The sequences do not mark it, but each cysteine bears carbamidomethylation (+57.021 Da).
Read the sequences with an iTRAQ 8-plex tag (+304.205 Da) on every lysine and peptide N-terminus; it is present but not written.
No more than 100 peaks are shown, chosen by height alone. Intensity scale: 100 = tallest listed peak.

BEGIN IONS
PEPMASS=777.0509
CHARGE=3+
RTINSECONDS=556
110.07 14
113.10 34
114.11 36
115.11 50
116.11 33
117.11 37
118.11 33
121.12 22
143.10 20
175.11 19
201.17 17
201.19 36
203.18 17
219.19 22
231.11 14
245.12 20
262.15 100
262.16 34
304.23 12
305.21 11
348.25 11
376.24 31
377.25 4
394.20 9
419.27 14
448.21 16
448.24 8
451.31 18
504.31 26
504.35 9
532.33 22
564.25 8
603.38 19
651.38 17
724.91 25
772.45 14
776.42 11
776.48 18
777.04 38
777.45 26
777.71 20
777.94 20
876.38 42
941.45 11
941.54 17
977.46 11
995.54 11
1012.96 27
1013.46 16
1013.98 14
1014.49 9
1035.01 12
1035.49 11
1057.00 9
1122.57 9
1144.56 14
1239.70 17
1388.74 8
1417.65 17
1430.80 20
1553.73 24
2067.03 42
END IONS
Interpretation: AQFSSGLSASGRPSEDADSR
Probability correct: 90%
Modifications: only the fixed ones
Error: +2.6 ppm
Explained intensity: 44%
Cleavages seen: 8 of 19
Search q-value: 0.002
Annotation: 175.11 y1, 262.15 y2, 448.21 y4, 876.38 y8, 977.46 y19++, 376.24 b1, 504.31 b2, 651.38 b3, 995.54 b7, 941.45 b16++, 245.12 y2-NH3, 348.25 a1, 305.21 whole tag, 113.10 reporter ion, 114.11 reporter ion, 115.11 reporter ion, 116.11 reporter ion, 117.11 reporter ion, 118.11 reporter ion, 121.12 reporter ion, 377.25 b1 iso1

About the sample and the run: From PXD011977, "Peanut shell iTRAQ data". The sample was taken from Arachis hypogaea. For digestion, trypsin was used. The instrument in this experiment was TripleTOF 5600.